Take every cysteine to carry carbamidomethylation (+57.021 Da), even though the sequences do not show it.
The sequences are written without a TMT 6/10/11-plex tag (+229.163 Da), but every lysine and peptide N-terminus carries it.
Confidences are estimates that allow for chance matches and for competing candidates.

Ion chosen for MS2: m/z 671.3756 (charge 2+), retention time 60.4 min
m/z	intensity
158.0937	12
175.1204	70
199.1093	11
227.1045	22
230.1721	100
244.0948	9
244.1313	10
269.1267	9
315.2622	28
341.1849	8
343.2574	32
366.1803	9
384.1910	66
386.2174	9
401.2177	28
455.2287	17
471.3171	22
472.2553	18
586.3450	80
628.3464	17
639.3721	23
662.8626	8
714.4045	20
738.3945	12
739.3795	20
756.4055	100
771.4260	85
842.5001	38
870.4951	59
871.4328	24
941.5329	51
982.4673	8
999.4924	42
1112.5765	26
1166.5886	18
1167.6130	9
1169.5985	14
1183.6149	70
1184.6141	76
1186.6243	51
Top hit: LQDQGVAPER
Confidence: confident, 99%
Close rivals: n/a
Modifications: only the fixed ones; Chemical formula: C54[13C]4H97N16[15N]O19; Mass error: +8.6 ppm; Share of listed intensity explained: 75%; Cleavages seen: 8 of 9; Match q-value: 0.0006; Source protein: Rhodanese domain protein (Dhaf_3866, B8FS94); Observed mass: 1340.737 Da; Specificity: one end was not made by the enzyme; Order taken from the database: P8-E9
Fragment ions:
m/z 158.0937: y1-NH3+
m/z 175.1204: y1+
m/z 199.1093: PE-CO internal
m/z 227.1045: PE internal
m/z 230.1721: cleaved tag
m/z 244.0948: QD internal
m/z 315.2622: a1+
m/z 343.2574: b1+
m/z 384.1910: y3-NH3+
m/z 401.2177: y3+
m/z 455.2287: y4-NH3+
m/z 471.3171: b2+
m/z 472.2553: y4+
m/z 586.3450: b3+
m/z 628.3464: y6+
m/z 662.8626: p-NH3++
m/z 714.4045: b4+
m/z 738.3945: y7-H2O+
m/z 739.3795: y7-NH3+
m/z 756.4055: y7+
m/z 771.4260: b5+
m/z 842.5001: a6+
m/z 870.4951: b6+
m/z 871.4328: y8+
m/z 941.5329: b7+
m/z 982.4673: y9-NH3+
m/z 999.4924: y9+

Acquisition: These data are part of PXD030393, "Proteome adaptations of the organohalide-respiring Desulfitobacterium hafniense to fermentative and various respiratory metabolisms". The sample was obtained from Desulfitobacterium hafniense DCB-2. Experimental condition: strain: DCB-2; material: cells; extract: OFF-Gel peptide fraction; fraction: 01. Proteolysis was carried out with trypsin. The peptide ions were fragmented by HCD; the mass spectrometer was Orbitrap Fusion Lumos.